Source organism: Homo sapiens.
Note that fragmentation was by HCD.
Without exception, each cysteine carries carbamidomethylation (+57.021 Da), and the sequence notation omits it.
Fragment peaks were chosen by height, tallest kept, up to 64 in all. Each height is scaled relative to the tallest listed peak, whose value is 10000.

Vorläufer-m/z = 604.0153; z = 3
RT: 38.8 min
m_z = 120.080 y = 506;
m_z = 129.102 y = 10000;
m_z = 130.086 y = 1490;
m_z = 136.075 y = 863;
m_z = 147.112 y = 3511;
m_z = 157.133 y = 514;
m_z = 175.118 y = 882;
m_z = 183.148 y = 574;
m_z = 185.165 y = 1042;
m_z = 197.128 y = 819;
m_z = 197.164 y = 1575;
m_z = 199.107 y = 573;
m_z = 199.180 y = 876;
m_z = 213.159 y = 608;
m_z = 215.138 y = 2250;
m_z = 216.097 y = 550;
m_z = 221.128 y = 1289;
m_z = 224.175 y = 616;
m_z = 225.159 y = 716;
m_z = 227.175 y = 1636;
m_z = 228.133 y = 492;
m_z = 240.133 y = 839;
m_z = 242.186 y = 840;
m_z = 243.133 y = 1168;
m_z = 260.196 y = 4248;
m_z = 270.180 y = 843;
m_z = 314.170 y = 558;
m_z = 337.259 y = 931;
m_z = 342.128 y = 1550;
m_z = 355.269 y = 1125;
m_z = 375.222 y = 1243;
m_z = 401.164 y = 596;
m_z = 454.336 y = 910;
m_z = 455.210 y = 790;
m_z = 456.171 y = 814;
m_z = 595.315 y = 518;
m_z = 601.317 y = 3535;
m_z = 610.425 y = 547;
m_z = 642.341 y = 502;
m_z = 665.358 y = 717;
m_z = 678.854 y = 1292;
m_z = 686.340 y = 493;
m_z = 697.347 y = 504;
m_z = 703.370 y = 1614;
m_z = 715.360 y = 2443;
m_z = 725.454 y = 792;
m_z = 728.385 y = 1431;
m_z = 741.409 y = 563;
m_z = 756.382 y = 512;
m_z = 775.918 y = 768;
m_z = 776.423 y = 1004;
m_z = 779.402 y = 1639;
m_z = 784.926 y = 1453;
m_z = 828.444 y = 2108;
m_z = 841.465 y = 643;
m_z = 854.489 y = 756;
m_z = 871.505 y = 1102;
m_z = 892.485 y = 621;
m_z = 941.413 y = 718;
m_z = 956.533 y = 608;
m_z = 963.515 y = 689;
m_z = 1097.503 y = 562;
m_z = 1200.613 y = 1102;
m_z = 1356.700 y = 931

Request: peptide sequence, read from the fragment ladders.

The precursor at m/z 604.0153 with charge 3+ has a neutral mass of 1809.024 Da.

y ions in order from the C-terminus, measured from water plus a proton (19.018):
y1 147.112: +128.094 = K
y2 260.196: +113.084 = L/I
y3 375.222: +115.026 = D
y5 601.317: +226.095 = a gap that fits E + P (order open)
y6 715.360: +114.043 = N
y7 828.444: +113.084 = L/I
y8 956.533: +128.089 = K
y10 1200.613: +244.080 = a gap that fits D + E, or M(+15.99) + P (order open)
y(n) 1356.700: +156.087 = a gap that fits R, or G + V (order open)
From the last y ion up to MH+: 453.33 = an unresolved gap

b series read N-terminus first; origin at a proton (1.007):
b2 242.186: +241.179 = a gap that fits K + L/I (order open)
b3 355.269: +113.083 = L/I
b4 454.336: +99.067 = V
b(n) 610.425: +156.089 = a gap that fits R, or G + V (order open)
b(n) 725.454: +115.029 = D
b(n) 854.489: +129.035 = E

Putting the steps together: <241.179>LV<156.089>DEKLN<226.095>DLK. This is not a full sequence. L = Leu or Ile.

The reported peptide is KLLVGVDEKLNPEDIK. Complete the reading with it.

KL accounts for the 241.179 gap (calc. 241.179).
GV accounts for the 156.089 gap (calc. 156.090).
PE accounts for the 226.095 gap (calc. 226.095).
Total: 1809.025 Da calculated, 1809.024 Da from the precursor.

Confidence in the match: 99%
Assigned peaks:
* 129.102 = y1-H2O
* 130.086 = y1-NH3
* 147.112 = y1
* 185.165 = internal LV-CO
* 199.180 = internal LL-CO
* 213.159 = internal LV
* 224.175 = b2-H2O
* 225.159 = b2-NH3
* 227.175 = internal LL
* 228.133 = internal LN
* 242.186 = b2
* 260.196 = y2
* 270.180 = internal LVG
* 337.259 = b3-H2O
* 342.128 = internal PED
* 355.269 = b3
* 375.222 = y3
* 401.164 = internal GVDE
* 454.336 = b4
* 455.210 = internal PEDI
* 456.171 = internal NPED
* 601.317 = y5
* 610.425 = b6
* 678.854 = y12 2+
* 697.347 = y6-H2O
* 715.360 = y6
* 725.454 = b7
* 728.385 = y13 2+
* 775.918 = b14 2+
* 776.423 = y14-NH3 2+
* 784.926 = y14 2+
* 828.444 = y7
* 841.465 = y15 2+
* 854.489 = b8
* 956.533 = y8
* 1200.613 = y10
* 1356.700 = y12